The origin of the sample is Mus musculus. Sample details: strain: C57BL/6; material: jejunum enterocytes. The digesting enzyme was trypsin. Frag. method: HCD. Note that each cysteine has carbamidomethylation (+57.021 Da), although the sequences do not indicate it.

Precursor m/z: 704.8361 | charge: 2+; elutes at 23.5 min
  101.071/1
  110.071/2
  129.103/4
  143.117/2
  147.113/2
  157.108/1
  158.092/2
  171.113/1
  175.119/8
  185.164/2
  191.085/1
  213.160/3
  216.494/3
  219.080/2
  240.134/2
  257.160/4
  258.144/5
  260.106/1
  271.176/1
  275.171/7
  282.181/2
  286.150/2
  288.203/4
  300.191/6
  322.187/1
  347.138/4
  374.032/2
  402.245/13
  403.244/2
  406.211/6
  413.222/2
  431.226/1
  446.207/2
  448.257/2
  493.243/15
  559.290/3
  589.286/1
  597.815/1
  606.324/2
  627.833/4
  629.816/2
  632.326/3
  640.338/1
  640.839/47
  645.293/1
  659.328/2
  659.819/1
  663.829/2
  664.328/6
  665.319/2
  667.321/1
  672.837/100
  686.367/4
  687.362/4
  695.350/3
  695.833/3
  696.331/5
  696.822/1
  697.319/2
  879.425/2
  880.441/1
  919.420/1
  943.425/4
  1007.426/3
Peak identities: 175.119 y1 | 402.245 y3 | 1007.426 b9 | 157.108 y1-H2O | 158.092 y1-NH3 | 286.150 y2-NH3 | 943.425 b9-CH4SO | 672.837 precursor-CH4SO++ | 695.833 precursor-H2O++ | 696.331 precursor-NH3++ | 101.071 Q immonium
Call: RM[+15.9949]M[+15.9949]EVAAADVQR
P(correct): 60%